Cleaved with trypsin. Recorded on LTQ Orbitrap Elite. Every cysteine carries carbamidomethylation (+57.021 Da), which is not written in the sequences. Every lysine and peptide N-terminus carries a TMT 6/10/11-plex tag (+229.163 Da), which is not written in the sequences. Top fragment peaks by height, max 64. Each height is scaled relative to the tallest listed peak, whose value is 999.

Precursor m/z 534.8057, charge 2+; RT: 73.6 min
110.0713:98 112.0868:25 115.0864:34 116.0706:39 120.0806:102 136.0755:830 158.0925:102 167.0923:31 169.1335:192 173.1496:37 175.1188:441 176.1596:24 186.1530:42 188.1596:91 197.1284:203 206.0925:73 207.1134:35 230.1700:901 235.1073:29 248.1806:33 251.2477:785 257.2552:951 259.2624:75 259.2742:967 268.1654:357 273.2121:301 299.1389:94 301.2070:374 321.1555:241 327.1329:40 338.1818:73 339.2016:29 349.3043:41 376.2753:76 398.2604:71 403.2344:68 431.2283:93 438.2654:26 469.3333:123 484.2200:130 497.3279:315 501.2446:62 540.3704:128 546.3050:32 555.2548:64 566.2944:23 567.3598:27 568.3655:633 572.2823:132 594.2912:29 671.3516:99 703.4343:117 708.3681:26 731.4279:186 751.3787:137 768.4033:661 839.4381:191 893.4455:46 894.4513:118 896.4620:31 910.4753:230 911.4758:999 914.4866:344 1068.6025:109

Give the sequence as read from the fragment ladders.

Precursor: m/z 534.8057; charge: 2+; neutral mass: 1067.597 Da.

The y series is read from the C-terminus and starts from water plus a proton (19.018):
y1 175.1188: +156.1010 = R
y2 338.1818: +163.0630 = Y
y3 501.2446: +163.0628 = Y
y4 572.2823: +71.0377 = A
y5 671.3516: +99.0693 = V
y6 768.4033: +97.0517 = P
Step from the last y ion to MH+: 300.20 = A with the terminal +229.16

Series: b; read from: N-terminus; start: a proton (1.007):
b1 301.2070: +300.1997 = A with the terminal +229.16
b2 398.2604: +97.0534 = P
b3 497.3279: +99.0675 = V
b4 568.3655: +71.0376 = A
b5 731.4279: +163.0624 = Y
Subtract the last b ion from the whole peptide (MH+, less water): 319.17 = possibly R + Y

The matching peptide is APVAYYR; 1067.597 Da is its calculated mass.

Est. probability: 0.99
Fragment annotation:
112.09 immonium R-NH3
136.08 immonium Y
158.09 y1-NH3
175.12 y1
230.17 whole tag
268.17 int. PVA
273.21 a1
301.21 b1
321.16 y2-NH3
338.18 y2
398.26 b2
431.23 int. PVAY
469.33 a3
484.22 y3-NH3
497.33 b3
501.24 y3
540.37 a4
555.25 y4-NH3
568.37 b4
572.28 y4
594.29 int. PVAYY
671.35 y5
703.43 a5
731.43 b5
751.38 y6-NH3
768.40 y6
1068.60 p